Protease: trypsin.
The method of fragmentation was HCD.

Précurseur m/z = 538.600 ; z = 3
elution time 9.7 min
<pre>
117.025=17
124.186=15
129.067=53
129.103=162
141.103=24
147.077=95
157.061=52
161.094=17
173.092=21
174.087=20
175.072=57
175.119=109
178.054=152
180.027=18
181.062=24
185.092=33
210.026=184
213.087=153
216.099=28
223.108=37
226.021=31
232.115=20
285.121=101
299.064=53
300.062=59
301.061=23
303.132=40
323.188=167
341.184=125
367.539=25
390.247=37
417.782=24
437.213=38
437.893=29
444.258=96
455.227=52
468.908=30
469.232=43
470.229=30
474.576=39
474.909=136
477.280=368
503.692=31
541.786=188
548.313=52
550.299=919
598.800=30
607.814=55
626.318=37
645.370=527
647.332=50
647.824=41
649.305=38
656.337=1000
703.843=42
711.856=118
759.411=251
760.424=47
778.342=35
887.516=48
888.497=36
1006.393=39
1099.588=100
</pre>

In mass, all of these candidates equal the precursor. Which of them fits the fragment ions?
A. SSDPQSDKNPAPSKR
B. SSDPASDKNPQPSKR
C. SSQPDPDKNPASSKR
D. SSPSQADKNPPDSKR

C. b and y ions with a match: 5 for A, 3 for B, 15 for C and 3 for D.

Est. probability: 0.99
Matched peaks:
147.077 a2
157.061 b2-H2O
175.072 b2
175.119 y1
185.092 internal PD-CO
213.087 internal PD
216.099 internal SQ
285.121 b3-H2O
303.132 b3
323.188 y6++
341.184 internal PDK
390.247 y3
437.893 y12+++
444.258 y8++
455.227 internal PDKN
477.280 y4
541.786 y10-NH3++
548.313 y5
550.299 y10++
598.800 y11-H2O++
607.814 y11++
645.370 y6
647.332 y12-H2O++
647.824 y12-NH3++
656.337 y12++
711.856 y13-NH3++
759.411 y7
887.516 y8
1099.588 y10